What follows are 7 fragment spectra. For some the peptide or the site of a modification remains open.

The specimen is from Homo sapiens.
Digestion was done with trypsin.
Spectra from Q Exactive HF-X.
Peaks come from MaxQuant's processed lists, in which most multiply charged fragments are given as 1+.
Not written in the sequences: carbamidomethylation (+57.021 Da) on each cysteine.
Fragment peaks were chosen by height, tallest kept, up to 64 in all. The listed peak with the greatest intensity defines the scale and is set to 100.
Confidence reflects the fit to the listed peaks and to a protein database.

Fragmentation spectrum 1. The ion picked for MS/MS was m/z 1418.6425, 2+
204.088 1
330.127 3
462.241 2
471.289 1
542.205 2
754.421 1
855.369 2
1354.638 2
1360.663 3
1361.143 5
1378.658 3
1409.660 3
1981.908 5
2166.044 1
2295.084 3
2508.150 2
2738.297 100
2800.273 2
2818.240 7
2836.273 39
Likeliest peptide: R[Label:13C(6)]S[Phospho]PDEALPGGLSGCSSGSGHSPYALER[Label:13C(6)] - 60%
Ion assignments:
| m/z | ion |
|---|---|
| 330.127 | b2 |
| 542.205 | b4 |
| 754.421 | y6 |
| 855.369 | b7 |
| 1981.908 | y20 |
| 2166.044 | y22 |
| 2295.084 | y23 |
| 2836.273 | precursor |

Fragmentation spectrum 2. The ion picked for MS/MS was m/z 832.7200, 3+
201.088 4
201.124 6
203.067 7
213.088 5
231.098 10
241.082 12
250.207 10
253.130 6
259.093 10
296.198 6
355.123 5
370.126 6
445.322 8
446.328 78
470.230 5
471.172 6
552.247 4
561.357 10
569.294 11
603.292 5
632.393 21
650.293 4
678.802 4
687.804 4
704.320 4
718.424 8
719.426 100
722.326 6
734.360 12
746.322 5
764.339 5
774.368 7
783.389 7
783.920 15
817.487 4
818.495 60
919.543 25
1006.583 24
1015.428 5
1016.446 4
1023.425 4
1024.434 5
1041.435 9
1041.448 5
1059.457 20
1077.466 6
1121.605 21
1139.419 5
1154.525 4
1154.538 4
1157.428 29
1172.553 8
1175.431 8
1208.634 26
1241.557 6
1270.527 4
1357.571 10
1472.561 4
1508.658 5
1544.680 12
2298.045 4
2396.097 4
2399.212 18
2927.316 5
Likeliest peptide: EEET[Phospho]K[Label:2H(4)]TSNGDLSDSTVSADPVVK[Label:2H(4)] - 45%; alternatively EEETK[Label:2H(4)]TS[Phospho]NGDLSDSTVSADPVVK[Label:2H(4)] - 35%; alternatively EEETK[Label:2H(4)]T[Phospho]SNGDLSDSTVSADPVVK[Label:2H(4)] - 20%
The peaks do not settle the modification site.
Ion assignments, taking the likeliest candidate:
| m/z | ion |
|---|---|
| 201.124 | int. LS |
| 203.067 | int. SD |
| 213.088 | int. DP |
| 231.098 | a2 |
| 241.082 | b2-H2O |
| 250.207 | y2 |
| 259.093 | b2 |
| 296.198 | int. PVV |
| 370.126 | b3-H2O |
| 446.328 | y4 |
| 471.172 | b4-H3PO4 |
| 561.357 | y5 |
| 603.292 | b5-H3PO4 |
| 632.393 | y6 |
| 719.426 | y7 |
| 818.495 | y8 |
| 919.543 | y9 |
| 1006.583 | y10 |
| 1077.466 | b10-H3PO4 |
| 1121.605 | y11 |
| 1157.428 | b10-H2O |
| 1208.634 | y12 |
| 1270.527 | b11-H2O |

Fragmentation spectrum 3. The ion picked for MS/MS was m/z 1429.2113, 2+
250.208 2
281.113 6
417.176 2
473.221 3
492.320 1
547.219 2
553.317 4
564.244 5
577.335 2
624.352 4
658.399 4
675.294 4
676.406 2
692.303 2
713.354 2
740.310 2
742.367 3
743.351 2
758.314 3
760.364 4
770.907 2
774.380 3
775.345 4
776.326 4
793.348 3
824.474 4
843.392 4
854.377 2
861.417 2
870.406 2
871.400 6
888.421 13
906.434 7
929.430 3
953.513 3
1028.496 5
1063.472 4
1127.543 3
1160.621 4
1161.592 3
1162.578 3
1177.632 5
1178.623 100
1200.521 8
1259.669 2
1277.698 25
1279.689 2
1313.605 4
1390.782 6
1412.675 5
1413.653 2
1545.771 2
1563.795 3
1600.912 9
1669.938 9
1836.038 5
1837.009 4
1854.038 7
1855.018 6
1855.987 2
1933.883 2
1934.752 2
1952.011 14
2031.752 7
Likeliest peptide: SSQNFQTLPSS[Phospho]PLLVPQESLASSEVK[Label:2H(4)] - 95%; alternatively SSQNFQTLPS[Phospho]SPLLVPQESLASSEVK[Label:2H(4)] - 5%
The peaks do not settle the modification site.
Modifications: phosphorylation on S11 and a SILAC label on K26
Precursor error: -0.5 ppm
Cleavages seen: 14 of 25
Ion assignments, taking the likeliest candidate:
| m/z | ion |
|---|---|
| 250.208 | y2 |
| 417.176 | b4 |
| 547.219 | b5-NH3 |
| 553.317 | y5 |
| 564.244 | b5 |
| 624.352 | y6 |
| 692.303 | b6 |
| 775.345 | b7-H2O |
| 776.326 | b7-NH3 |
| 793.348 | b7 |
| 824.474 | y8 |
| 888.421 | b8-H2O |
| 906.434 | b8 |
| 953.513 | y9 |
| 1160.621 | y11-H2O |
| 1161.592 | y11-NH3 |
| 1178.623 | y11 |
| 1259.669 | y12-H2O |
| 1277.698 | y12 |
| 1390.782 | y13 |
| 1600.912 | y15 |
| 1669.938 | y16-H3PO4 |
| 1854.038 | y18-H3PO4 |
| 1952.011 | y18 |

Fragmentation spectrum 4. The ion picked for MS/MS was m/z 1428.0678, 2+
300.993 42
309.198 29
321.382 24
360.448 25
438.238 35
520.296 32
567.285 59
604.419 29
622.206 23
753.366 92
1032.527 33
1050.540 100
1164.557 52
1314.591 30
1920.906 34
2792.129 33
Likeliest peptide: TEDVM[Oxidation]FIS[Phospho]DNES[Phospho]FNPSLWEEQR[Label:13C(6)] - 50%; alternatively T[Phospho]EDVM[Oxidation]FISDNES[Phospho]FNPSLWEEQR[Label:13C(6)] - 30%; alternatively T[Phospho]EDVM[Oxidation]FIS[Phospho]DNESFNPSLWEEQR[Label:13C(6)] - 5%
The peaks do not settle the modification site.
Ion assignments, taking the likeliest candidate:
| m/z | ion |
|---|---|
| 309.198 | y2 |
| 438.238 | y3 |
| 567.285 | y4 |
| 753.366 | y5 |
| 1032.527 | y8-H2O |
| 1050.540 | y8 |
| 1164.557 | y9 |

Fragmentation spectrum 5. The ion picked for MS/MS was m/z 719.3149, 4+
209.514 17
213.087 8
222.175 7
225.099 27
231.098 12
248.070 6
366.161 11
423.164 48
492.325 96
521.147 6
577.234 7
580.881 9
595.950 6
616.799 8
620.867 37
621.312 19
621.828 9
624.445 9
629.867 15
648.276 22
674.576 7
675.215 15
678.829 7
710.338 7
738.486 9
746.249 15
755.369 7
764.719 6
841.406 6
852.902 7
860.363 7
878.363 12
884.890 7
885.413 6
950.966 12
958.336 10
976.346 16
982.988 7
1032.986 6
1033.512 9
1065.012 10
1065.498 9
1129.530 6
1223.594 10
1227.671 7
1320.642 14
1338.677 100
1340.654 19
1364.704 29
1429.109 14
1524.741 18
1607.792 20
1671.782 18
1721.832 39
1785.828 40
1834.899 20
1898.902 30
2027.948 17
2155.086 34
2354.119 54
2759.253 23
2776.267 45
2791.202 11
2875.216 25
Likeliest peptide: HSES[Phospho]PGATELNM[Oxidation]CHSNCQNK[Label:2H(4)]PTLR[Label:13C(6)] - 95%
Modifications: phosphorylation on S4, oxidation on M12, a SILAC label on K20 and a heavy SILAC label on R24
Precursor error: +0.5 ppm
Cleavages seen: 14 of 23
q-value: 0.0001
Ion assignments:
| m/z | ion |
|---|---|
| 213.087 | int. TE-H2O |
| 225.099 | b2 |
| 231.098 | int. TE |
| 423.164 | b4-H3PO4 |
| 492.325 | y4 |
| 521.147 | b4 |
| 577.234 | b6-H3PO4 |
| 595.950 | y14(3+) |
| 624.445 | y5 |
| 648.276 | b7-H3PO4 |
| 675.215 | b6 |
| 710.338 | y17(3+) |
| 738.486 | y6 |
| 746.249 | b7 |
| 878.363 | b9-H3PO4 |
| 884.890 | y14-NH3(2+) |
| 958.336 | b9-H2O |
| 976.346 | b9 |
| 1065.012 | y17(2+) |
| 1227.671 | y10 |
| 1364.704 | y11 |
| 1524.741 | y12 |
| 1607.792 | y13-CH4SO |
| 1671.782 | y13 |
| 1721.832 | y14-CH4SO |
| 1785.828 | y14 |
| 1834.899 | y15-CH4SO |
| 1898.902 | y15 |
| 2027.948 | y16 |
| 2354.119 | y20 |

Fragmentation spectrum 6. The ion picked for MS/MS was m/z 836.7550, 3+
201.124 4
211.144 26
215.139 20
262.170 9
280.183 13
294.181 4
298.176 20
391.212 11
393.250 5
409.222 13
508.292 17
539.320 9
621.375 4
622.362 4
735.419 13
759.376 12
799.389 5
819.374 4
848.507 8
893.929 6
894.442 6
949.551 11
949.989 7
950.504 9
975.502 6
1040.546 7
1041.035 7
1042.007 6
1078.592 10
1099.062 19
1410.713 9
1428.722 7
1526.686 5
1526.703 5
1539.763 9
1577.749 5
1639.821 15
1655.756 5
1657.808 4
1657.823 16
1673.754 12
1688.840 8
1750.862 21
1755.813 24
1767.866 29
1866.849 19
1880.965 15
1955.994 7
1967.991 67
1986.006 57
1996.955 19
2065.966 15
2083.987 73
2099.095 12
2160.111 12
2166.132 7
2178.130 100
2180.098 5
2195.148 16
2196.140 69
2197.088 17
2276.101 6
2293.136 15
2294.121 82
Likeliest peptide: ITPLSLQTQGSS[Phospho]HETLNIVEEK[Label:2H(4)] - 60%; alternatively ITPLSLQTQGS[Phospho]SHETLNIVEEK[Label:2H(4)] - 40%
The peaks do not settle the modification site.
Ion assignments, taking the likeliest candidate:
| m/z | ion |
|---|---|
| 201.124 | int. LS |
| 211.144 | int. PL |
| 215.139 | b2 |
| 262.170 | y2-H2O |
| 280.183 | y2 |
| 294.181 | b3-H2O |
| 298.176 | int. PLS |
| 391.212 | y3-H2O |
| 409.222 | y3 |
| 508.292 | y4 |
| 539.320 | int. PLSLQ |
| 621.375 | y5 |
| 735.419 | y6 |
| 819.374 | y14-NH3(2+) |
| 848.507 | y7 |
| 949.551 | y8 |
| 949.989 | y17-H3PO4(2+) |
| 1042.007 | b19-NH3(2+) |
| 1078.592 | y9 |
| 1428.722 | y13-H3PO4 |
| 1526.703 | y13 |
| 1657.823 | y15-H3PO4 |
| 1755.813 | y15 |
| 1866.849 | y16-NH3 |
| 1986.006 | y18-H3PO4 |
| 1996.955 | y17 |
| 2065.966 | y18-H2O |
| 2083.987 | y18 |
| 2099.095 | y19-H3PO4 |
| 2196.140 | y20-H3PO4 |
| 2197.088 | y19 |
| 2276.101 | y20-H2O |
| 2294.121 | y20 |

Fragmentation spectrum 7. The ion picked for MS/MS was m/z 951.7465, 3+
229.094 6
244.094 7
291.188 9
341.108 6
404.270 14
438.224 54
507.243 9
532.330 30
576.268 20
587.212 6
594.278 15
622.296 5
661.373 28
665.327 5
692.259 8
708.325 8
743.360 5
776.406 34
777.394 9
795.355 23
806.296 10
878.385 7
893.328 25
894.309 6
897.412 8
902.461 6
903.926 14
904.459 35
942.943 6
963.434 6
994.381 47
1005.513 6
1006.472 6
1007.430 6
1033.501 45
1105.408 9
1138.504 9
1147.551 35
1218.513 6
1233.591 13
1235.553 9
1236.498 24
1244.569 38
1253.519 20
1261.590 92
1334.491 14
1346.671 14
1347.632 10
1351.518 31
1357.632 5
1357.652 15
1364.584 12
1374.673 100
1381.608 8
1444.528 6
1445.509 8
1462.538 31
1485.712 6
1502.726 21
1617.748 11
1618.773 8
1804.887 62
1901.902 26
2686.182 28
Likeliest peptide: R[Label:13C(6)]QLQEDQENNLQDNQTSNSS[Phospho]PCR[Label:13C(6)] - 98%
Modifications: a heavy SILAC label on R1, phosphorylation on S20 and a heavy SILAC label on R23
Precursor error: -0.2 ppm
Cleavages seen: 17 of 22
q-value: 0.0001
Ion assignments:
| m/z | ion |
|---|---|
| 229.094 | int. NN |
| 244.094 | int. DQ |
| 291.188 | b2 |
| 404.270 | b3 |
| 438.224 | y3 |
| 507.243 | y4-H3PO4 |
| 532.330 | b4 |
| 587.212 | y4-H2O |
| 594.278 | y5-H3PO4 |
| 622.296 | b10-H2O(2+) |
| 661.373 | b5 |
| 692.259 | y5 |
| 708.325 | y6-H3PO4 |
| 743.360 | b12-NH3(2+) |
| 776.406 | b6 |
| 795.355 | y7-H3PO4 |
| 806.296 | y6 |
| 893.328 | y7 |
| 904.459 | b7 |
| 994.381 | y8 |
| 1005.513 | a8 |
| 1033.501 | b8 |
| 1105.408 | y9-NH3 |
| 1138.504 | y10-H3PO4 |
| 1147.551 | b9 |
| 1233.591 | a10 |
| 1244.569 | b10-NH3 |
| 1253.519 | y11-H3PO4 |
| 1261.590 | b10 |
| 1334.491 | y11-NH3 |
| 1346.671 | a11 |
| 1351.518 | y11 |
| 1357.652 | b11-NH3 |
| 1374.673 | b11 |
| 1462.538 | y12-NH3 |
| 1485.712 | b12-NH3 |
| 1502.726 | b12 |
| 1617.748 | b13 |